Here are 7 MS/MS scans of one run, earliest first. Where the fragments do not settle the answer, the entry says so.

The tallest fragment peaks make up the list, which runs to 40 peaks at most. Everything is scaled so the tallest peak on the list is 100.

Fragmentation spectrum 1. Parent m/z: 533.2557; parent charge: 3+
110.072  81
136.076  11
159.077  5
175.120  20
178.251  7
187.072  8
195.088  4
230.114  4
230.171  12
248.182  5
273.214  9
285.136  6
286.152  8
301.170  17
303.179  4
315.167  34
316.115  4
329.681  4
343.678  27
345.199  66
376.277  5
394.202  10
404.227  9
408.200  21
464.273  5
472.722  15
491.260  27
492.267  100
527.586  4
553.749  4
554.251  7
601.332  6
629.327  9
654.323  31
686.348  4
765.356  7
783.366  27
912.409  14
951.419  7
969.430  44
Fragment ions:
mz,ion
110.072,imm(H)
136.076,imm(Y)
159.077,int. GE-CO
175.120,y1
187.072,int. GE
195.088,int. HG
230.114,int. TQ
230.171,intact tag
285.136,int. FH
286.152,y2-NH3
303.179,y2
315.167,b3(2+)
316.115,int. GEE
343.678,b4(2+)
345.199,b1
404.227,y3
408.200,b5(2+)
464.273,a2
472.722,b6(2+)
491.260,y4
492.267,b2
553.749,y9(2+)
554.251,b7(2+)
601.332,a3
629.327,b3
654.323,y5
686.348,b4
765.356,y6-H2O
783.366,y6
912.409,y7
951.419,y8-H2O
969.430,y8
Putative peptide: [TMT6plex]-N[Deamidated]FHGEEYSTQR
Confidence in the match: very high
PTMs: a TMT 6/10/11-plex tag on the N-terminus and deamidation on N1
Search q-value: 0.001
Residues whose order the peaks leave open: none

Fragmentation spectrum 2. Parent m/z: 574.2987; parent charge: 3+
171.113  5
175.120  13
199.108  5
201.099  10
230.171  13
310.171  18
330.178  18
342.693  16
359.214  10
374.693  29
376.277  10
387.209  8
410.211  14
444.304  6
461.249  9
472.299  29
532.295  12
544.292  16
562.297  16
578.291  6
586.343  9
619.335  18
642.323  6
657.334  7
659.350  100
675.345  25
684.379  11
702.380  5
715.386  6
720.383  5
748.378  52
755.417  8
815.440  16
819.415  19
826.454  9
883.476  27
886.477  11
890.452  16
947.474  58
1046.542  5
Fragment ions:
mz,ion
175.120,y1
230.171,intact tag
359.214,b1
444.304,a2
461.249,y4
472.299,b2
562.297,y5
619.335,b3
657.334,y6-H2O
675.345,y6
684.379,b4-CH4SO
720.383,a4
748.378,b4
755.417,b5-CH4SO
819.415,b5
826.454,b6-CH4SO
883.476,b7-CH4SO
890.452,b6
947.474,b7
1046.542,b8
Putative peptide: [TMT6plex]-EIM[Oxidation]EAAGVP[Oxidation]TAQSR
Confidence in the match: moderate

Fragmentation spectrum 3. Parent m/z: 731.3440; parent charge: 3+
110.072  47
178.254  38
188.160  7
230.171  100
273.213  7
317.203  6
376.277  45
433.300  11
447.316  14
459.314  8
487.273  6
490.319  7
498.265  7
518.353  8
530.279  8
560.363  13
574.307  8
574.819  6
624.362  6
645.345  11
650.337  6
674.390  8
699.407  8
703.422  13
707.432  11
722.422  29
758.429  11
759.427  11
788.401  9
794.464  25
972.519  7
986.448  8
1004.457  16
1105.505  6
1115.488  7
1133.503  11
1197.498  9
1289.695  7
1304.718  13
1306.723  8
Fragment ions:
mz,ion
110.072,imm(H)
230.171,intact tag
317.203,b1
376.277,y1
459.314,y2-CH4SO
498.265,y6(2+)
560.363,y3-CH4SO
624.362,y3
707.432,y4-CH4SO
794.464,y5-CH4SO
1197.498,b8
Putative peptide: [TMT6plex]-SM[Dioxidation]NFPDDEHSFTM[Oxidation]K[TMT6plex]
Confidence in the match: very low

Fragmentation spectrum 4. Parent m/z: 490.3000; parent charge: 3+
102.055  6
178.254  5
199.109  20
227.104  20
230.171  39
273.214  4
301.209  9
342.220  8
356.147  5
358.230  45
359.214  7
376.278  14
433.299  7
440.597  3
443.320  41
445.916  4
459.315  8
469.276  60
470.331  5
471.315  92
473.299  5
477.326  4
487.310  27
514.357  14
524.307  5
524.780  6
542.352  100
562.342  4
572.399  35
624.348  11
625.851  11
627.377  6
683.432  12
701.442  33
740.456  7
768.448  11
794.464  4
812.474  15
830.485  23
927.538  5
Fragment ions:
mz,ion
102.055,imm(E)
199.109,int. PE-CO
227.104,int. PE
230.171,intact tag
273.214,a1
301.209,b1
342.220,y4-H2O(2+)
356.147,int. PEE
358.230,b2
376.278,y1
443.320,a3
459.315,y2
471.315,b3
514.357,a4
542.352,b4
572.399,y3
683.432,y4-H2O
701.442,y4
740.456,a6
768.448,b6
812.474,y5-H2O
830.485,y5
927.538,y6
Putative peptide: [TMT6plex]-AGIAPEELT[Dehydrated]K[TMT6plex]
Confidence in the match: high
PTMs: a TMT 6/10/11-plex tag on the N-terminus, dehydration on T9 and a TMT 6/10/11-plex tag on K10
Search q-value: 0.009
Residues whose order the peaks leave open: none

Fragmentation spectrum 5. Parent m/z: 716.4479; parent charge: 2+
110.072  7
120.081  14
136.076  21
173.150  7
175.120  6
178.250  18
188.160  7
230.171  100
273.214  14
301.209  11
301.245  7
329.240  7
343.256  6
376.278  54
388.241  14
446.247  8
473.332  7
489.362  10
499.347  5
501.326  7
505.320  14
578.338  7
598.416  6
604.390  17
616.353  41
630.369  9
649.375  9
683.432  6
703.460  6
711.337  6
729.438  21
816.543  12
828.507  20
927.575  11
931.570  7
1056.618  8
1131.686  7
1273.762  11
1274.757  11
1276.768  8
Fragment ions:
mz,ion
230.171,intact tag
273.214,a1
301.209,b1
376.278,y1
388.241,b2
473.332,a3
501.326,b3
505.320,y2
604.390,y3
616.353,b4
703.460,y4
729.438,b5
816.543,y5
828.507,b6
927.575,b7
931.570,y6
1056.618,b8
1131.686,y8
Putative peptide: [TMT6plex]-ASIDLVVEK[TMT6plex]
Confidence in the match: very high
PTMs: a TMT 6/10/11-plex tag on the N-terminus and a TMT 6/10/11-plex tag on K9
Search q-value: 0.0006
Cleavage: one end was not made by the enzyme
Residues whose order the peaks leave open: none

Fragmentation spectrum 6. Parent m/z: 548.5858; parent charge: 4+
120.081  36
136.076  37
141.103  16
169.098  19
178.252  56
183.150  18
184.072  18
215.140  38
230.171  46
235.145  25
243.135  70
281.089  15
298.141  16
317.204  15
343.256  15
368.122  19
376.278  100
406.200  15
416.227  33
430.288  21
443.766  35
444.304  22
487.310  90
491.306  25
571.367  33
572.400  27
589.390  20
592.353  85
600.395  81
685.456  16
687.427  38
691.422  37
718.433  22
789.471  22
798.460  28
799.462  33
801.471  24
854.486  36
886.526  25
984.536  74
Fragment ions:
mz,ion
230.171,intact tag
298.141,int. PAE
376.278,y1
443.766,y6(2+)
444.304,b2
491.306,y7-H2O(2+)
589.390,y3
718.433,y4
789.471,y5
798.460,b6
886.526,y6
Putative peptide: [TMT6plex]-TLPAEGLLAPLPAENVK[TMT6plex]
Confidence in the match: high
PTMs: a TMT 6/10/11-plex tag on the N-terminus and a TMT 6/10/11-plex tag on K17
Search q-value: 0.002
Cleavage: one end was not made by the enzyme
Residues whose order the peaks leave open: T1-L2, P3-G6, L7-L11, N15-V16

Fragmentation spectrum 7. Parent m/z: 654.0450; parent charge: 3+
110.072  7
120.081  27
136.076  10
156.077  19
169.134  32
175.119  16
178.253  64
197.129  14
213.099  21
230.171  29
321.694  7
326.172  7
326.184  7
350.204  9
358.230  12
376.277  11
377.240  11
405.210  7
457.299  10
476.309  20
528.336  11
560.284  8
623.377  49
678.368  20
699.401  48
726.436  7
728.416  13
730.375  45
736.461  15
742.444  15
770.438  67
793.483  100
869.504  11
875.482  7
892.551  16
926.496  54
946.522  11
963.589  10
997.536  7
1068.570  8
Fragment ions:
mz,ion
120.081,imm(F)
169.134,int. PV-CO
175.119,y1
197.129,int. PV
230.171,intact tag
326.172,int. PVQ[Deamidated]
377.240,b1
405.210,y3
476.309,b2
623.377,b3
730.375,y6
736.461,b4
793.483,b5
892.551,b6
926.496,y8
963.589,b7
997.536,y9
1068.570,y10
Putative peptide: [TMT6plex]-FVFIGVAAPVPVQ[Deamidated]TER
Confidence in the match: high
PTMs: a TMT 6/10/11-plex tag on the N-terminus and deamidation on Q13
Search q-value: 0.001
Residues whose order the peaks leave open: P9-V10, P11-Q13, T14-E15

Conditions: The sample analysed here came from Desulfitobacterium hafniense DCB-2. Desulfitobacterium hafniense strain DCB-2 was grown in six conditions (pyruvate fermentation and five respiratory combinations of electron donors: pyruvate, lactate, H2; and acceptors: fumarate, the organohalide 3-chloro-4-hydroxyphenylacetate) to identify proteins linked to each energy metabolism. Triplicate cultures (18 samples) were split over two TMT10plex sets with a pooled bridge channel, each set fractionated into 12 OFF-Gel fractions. Recorded for this sample: strain: DCB-2; material: cells; extract: OFF-Gel peptide fraction; fraction: 02. The proteins underwent trypsin digestion. MS instrument: Orbitrap Fusion Lumos | fragmentation: HCD.